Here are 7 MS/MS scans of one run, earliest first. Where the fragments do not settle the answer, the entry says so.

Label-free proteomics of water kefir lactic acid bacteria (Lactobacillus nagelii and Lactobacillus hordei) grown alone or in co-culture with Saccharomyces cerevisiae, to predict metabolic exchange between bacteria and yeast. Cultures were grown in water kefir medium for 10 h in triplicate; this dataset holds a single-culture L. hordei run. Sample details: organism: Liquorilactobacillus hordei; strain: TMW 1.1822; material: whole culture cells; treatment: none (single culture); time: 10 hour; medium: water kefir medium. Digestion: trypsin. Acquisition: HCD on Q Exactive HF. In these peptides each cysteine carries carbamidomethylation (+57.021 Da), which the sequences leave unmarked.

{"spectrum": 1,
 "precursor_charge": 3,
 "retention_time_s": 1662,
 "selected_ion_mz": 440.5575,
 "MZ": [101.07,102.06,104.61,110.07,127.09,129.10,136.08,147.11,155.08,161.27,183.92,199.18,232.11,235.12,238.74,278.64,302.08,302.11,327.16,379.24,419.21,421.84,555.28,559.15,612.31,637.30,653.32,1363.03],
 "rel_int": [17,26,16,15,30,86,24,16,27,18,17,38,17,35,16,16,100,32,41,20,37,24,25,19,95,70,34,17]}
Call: unassigned

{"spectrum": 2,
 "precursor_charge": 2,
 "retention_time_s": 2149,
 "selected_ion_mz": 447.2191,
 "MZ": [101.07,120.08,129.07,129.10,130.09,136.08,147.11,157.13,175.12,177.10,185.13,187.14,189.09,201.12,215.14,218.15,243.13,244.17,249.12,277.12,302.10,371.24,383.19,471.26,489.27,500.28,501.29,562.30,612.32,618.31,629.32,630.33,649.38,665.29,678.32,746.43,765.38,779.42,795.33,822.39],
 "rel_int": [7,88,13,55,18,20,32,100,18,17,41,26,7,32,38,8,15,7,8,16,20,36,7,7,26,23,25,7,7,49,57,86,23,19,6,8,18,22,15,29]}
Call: AGFEENVK [good, 85%] / anything else [speculative, 15%]
PTMs: none; Precursor mass error: -6.0 ppm; Matched intensity: 33%; Backbone bonds with an ion: 5 of 7
Annotated peaks:
- 101.07: a2+
- 120.08: imm. F
- 129.07: b2+
- 129.10: y1-H2O+
- 130.09: y1-NH3+
- 147.11: y1+
- 383.19: y6++
- 471.26: y4-H2O+
- 489.27: y4+
- 618.31: y5+
- 765.38: y6+
- 822.39: y7+

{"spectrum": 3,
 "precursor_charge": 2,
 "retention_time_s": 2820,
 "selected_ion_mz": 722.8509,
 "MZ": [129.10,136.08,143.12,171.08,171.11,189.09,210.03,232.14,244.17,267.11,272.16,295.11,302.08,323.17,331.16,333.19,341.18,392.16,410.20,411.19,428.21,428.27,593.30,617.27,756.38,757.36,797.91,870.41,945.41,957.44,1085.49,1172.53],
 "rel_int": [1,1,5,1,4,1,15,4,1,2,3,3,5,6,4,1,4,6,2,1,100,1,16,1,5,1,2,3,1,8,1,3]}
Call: no peptide assigned

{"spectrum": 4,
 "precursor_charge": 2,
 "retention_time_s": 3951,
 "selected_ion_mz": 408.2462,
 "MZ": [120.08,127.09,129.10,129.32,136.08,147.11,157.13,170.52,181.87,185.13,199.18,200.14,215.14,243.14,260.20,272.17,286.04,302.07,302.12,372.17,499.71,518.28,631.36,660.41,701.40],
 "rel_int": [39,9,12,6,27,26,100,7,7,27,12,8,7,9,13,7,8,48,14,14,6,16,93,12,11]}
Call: ALLEELK [fair, 75%] / anything else [speculative, 25%]
Annotated peaks:
- 129.10: y1-H2O+
- 147.11: y1+
- 157.13: a2+
- 185.13: b2+
- 215.14: LE-CO internal
- 243.14: LE internal
- 260.20: y2+
- 372.17: LEE internal
- 518.28: y4+
- 631.36: y5+

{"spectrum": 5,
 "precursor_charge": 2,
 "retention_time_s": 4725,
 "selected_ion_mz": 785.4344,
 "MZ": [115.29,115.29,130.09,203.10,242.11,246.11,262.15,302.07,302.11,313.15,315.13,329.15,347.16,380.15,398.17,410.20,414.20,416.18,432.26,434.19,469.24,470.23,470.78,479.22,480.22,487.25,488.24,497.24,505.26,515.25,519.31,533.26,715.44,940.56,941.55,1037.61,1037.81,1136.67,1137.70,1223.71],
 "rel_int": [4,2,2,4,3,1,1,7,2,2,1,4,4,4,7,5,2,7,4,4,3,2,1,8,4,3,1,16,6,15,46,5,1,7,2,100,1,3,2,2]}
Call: not identified

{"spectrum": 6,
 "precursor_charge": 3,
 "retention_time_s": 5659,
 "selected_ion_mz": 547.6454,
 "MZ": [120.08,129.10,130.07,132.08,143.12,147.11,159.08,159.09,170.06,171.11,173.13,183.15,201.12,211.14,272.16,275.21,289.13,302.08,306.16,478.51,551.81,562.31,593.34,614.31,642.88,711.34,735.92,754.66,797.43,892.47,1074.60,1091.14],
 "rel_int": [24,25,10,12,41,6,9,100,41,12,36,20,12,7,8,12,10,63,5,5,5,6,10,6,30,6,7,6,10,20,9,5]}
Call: AVWPLEETDVLIKK [fair, 75%] / anything else [speculative, 25%]
Annotated peaks:
- 129.10: y1-H2O+
- 143.12: a2+
- 147.11: y1+
- 159.09: imm. W
- 171.11: b2+
- 275.21: y2+
- 642.88: y11++
- 735.92: y12++
- 1074.60: y9+

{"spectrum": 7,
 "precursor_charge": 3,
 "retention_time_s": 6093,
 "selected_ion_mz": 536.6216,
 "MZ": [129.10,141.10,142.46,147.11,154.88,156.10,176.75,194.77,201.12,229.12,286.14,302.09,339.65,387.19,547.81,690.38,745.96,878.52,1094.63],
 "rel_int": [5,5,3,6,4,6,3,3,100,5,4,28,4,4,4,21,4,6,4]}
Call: DIGDLTDVYKEVLK [good, 90%]
PTMs: none; Precursor mass error: -1.5 ppm; Matched intensity: 68%; Backbone bonds with an ion: 5 of 13
Annotated peaks:
- 129.10: y1-H2O+
- 147.11: y1+
- 201.12: a2+
- 229.12: b2+
- 286.14: b3+
- 547.81: y9++
- 690.38: y12++
- 878.52: y7+